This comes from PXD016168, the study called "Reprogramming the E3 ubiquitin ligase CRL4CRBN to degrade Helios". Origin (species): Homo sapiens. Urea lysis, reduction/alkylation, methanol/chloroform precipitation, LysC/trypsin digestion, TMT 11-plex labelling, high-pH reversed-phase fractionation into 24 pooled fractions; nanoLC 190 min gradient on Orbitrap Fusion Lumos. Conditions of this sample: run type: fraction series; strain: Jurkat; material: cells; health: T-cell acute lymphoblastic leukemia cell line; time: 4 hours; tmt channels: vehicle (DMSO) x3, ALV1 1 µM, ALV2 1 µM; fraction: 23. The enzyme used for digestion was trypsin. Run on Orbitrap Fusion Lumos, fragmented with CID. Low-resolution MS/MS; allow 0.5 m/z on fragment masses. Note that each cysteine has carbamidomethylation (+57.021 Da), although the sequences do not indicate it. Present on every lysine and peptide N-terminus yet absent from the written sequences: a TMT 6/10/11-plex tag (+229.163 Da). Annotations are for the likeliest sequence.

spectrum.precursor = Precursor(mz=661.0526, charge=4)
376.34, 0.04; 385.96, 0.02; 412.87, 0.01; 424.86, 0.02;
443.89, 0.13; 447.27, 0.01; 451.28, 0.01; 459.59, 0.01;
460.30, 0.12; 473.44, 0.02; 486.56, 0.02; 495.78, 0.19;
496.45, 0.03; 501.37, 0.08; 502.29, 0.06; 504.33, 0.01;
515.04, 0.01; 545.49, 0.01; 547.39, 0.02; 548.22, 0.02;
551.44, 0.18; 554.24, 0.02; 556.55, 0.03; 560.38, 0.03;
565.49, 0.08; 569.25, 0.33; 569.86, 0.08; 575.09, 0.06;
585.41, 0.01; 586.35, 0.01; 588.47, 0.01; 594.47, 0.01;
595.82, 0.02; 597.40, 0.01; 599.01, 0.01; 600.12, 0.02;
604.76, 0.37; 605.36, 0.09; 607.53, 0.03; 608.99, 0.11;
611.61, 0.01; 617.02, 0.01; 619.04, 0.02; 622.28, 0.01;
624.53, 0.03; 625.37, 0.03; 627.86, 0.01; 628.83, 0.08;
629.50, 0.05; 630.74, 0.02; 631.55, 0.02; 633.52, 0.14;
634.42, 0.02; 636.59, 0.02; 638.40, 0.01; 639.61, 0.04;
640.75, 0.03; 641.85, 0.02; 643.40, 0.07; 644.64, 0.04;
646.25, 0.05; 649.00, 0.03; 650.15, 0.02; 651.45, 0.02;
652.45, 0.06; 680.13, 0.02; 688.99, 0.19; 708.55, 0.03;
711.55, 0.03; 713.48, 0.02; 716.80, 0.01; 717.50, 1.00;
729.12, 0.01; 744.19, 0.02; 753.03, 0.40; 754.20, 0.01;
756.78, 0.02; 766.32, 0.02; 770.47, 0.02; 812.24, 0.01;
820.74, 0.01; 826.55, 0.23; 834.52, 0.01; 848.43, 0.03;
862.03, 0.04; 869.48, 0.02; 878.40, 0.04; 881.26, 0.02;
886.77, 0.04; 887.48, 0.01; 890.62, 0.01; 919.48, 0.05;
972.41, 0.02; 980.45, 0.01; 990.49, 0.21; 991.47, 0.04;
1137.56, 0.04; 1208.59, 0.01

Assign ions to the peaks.
| m/z | ion |
|---|---|
| 376.34 | y1 |
| 886.77 | y5 |
| 443.89 | y5 2+ |
| 565.49 | y7 2+ |
| 608.99 | y8 2+ |
| 688.99 | y9 2+ |
| 717.50 | y10 2+ |
| 753.03 | y11 2+ |
| 826.55 | y12 2+ |
| 551.44 | y12 3+ |
| 862.03 | y13 2+ |
| 848.43 | b6 |
| 919.48 | b7 |
| 460.30 | b7 2+ |
| 990.49 | b8 |
| 495.78 | b8 2+ |
| 1137.56 | b9 |
| 604.76 | b10 2+ |
| 633.52 | b11 2+ |
| 878.40 | b15 2+ |
| 643.40 | y3-NH3 |
| 569.25 | b9 2+ or y13-H2O 3+ |

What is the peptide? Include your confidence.
DGSDEDAAFAGCSQDPEFHK (prob. 99%)

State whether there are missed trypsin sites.
There are none.

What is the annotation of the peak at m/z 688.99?
What appears at m/z 688.99 is y9 2+, namely the last 9 residues (CSQDPEFHK), charge 2+.

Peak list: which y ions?
y1, y5, y7, y8, y9, y10, y11, y12 and y13.